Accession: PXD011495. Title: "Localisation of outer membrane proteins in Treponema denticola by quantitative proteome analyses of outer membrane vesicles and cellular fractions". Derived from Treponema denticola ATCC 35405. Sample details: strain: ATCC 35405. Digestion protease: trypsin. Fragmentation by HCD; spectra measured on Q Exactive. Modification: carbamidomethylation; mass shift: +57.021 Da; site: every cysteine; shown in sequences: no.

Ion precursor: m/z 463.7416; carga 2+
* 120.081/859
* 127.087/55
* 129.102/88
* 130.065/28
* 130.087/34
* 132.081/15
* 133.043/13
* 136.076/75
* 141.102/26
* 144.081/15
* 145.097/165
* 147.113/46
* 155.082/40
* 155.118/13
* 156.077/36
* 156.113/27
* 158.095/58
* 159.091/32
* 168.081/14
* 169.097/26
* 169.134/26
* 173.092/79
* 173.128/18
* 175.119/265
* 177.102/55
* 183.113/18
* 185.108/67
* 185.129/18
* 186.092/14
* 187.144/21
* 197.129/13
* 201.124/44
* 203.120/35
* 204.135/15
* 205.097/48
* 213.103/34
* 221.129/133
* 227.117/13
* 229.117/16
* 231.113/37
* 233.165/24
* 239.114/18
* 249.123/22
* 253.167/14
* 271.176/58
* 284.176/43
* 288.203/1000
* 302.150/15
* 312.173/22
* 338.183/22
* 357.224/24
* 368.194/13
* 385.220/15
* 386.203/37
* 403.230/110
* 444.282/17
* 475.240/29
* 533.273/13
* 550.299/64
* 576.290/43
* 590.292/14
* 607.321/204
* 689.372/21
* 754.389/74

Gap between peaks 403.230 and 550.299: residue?
The residue mass of phenylalanine (F) is 147.068, which matches the gap of 147.069.

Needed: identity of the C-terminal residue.
R, arginine.

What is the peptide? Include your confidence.
ATFGFDLR
Match probability: 0.99

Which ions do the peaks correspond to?
175.119: y1
288.203: y2
403.230: y3
550.299: y4
607.321: y5
754.389: y6
173.092: b2
158.095: y1-17
271.176: y2-17
385.220: y3-18
386.203: y3-17
533.273: y4-17
590.292: y5-17
155.082: b2-18
302.150: b3-18
145.097: a2
177.102: internal FG-28
201.124: internal DL-28
205.097: internal FG
221.129: internal TF-28
229.117: internal DL
231.113: internal TF-18
249.123: internal TF
120.081: Imm-F